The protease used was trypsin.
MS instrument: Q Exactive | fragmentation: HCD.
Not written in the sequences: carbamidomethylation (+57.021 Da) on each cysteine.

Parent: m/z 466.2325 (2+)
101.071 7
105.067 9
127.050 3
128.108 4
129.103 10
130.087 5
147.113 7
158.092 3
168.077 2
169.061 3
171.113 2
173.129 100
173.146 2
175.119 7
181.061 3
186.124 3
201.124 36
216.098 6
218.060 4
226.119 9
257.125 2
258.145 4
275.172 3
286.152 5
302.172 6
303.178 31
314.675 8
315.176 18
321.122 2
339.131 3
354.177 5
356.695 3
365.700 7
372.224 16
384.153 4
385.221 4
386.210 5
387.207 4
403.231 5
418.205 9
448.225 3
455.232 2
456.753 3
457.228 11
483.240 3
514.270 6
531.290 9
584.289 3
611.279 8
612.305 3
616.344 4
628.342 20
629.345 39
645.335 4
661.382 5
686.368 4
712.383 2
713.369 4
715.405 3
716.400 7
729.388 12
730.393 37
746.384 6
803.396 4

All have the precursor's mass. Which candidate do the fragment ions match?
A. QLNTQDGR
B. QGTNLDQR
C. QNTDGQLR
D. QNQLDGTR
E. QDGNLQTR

B fits best.

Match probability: 0.99
Ions assigned:
303.178: y2+
457.228: precursor-H2O++
531.290: y4+
418.205: y3+
611.279: b6-H2O+
175.119: y1+
101.071: a1+
746.384: y6+
514.270: b5+
286.152: y2-NH3+
803.396: y7+
384.153: b4-NH3+
645.335: y5+
169.061: b2-NH3+
158.092: a2+
168.077: b2-H2O+